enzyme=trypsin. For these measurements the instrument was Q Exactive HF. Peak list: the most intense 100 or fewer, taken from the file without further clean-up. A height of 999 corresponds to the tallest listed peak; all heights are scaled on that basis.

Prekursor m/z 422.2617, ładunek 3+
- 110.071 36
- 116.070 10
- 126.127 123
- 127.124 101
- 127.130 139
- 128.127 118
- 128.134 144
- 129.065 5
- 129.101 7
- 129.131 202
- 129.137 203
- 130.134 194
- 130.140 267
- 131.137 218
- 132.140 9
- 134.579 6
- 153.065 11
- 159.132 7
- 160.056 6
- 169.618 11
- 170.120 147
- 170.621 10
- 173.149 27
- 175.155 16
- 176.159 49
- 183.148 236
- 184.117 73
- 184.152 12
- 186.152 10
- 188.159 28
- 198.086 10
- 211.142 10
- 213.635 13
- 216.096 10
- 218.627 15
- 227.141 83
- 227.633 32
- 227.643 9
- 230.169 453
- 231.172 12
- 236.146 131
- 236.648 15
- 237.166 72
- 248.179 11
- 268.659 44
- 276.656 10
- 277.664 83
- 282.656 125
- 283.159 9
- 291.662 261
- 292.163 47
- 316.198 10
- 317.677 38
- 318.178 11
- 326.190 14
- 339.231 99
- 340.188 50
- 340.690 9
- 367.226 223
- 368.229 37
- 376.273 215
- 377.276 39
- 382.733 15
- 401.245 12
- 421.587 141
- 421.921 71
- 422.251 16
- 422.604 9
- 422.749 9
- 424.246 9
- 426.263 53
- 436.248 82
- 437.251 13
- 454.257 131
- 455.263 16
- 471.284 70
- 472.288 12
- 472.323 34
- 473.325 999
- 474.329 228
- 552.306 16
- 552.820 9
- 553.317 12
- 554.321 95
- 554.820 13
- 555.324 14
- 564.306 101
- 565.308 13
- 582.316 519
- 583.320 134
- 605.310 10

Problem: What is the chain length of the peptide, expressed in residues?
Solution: A total of 7 residues.

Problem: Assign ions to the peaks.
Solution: y1 +K(+229.16) 376.273 | y2 +P 473.325 | y2++ 237.166 | b1 +(+229.16)-H 367.226 | b1++ 184.117 | b2 +S 454.257 | b2++ 227.633 | b3 +Q 582.316 | b3++ 291.662 | b4++ +P 340.188 | b2-H2O 436.248 | b2-H2O++ 218.627 | b3-H2O 564.306 | b3-H2O++ 282.656 | a1 339.231 | a2 426.263 | a3 554.321 | internal PI-CO 183.148 | internal SQ-H2O 198.086 | internal PI 211.142 | internal SQ 216.096 | imm(H) 110.071 | tag ion 230.169 | reporter 126.127 | reporter 127.124 | reporter 127.130 | reporter 128.127 | reporter 128.134 | reporter 129.131 | reporter 129.137 | reporter 130.134 | reporter 130.140 | reporter 131.137 | reporter 13C 132.140 | internal PI-CO 13C 184.152 | tag ion 13C 231.172 | b3-H2O++ 13C 283.159 | b3++ 13C 292.163 | b4++ 13C 340.690 | b1 13C 368.229 | y1 13C 377.276 | b2-H2O 13C 437.251 | b2 13C 455.263 | y2 13C 474.329 | a3 13C 555.324 | b3-H2O 13C 565.308 | b3 13C 583.320

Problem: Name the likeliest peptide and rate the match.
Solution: (+229.16)-HSQPIPK(+229.16) (99%)

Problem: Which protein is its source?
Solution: Pirin (Pir, Q9D711, Mus musculus), residues 182 to 188 (shared; other genes: 2).

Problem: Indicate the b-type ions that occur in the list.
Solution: b1, b2, b3 and b4.

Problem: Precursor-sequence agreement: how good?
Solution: The m/z calculates to 422.2641, so the error is -5.7 ppm.

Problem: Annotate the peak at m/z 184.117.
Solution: The annotation at m/z 184.117 is b1++, which stands for the first residue (H), charge 2+.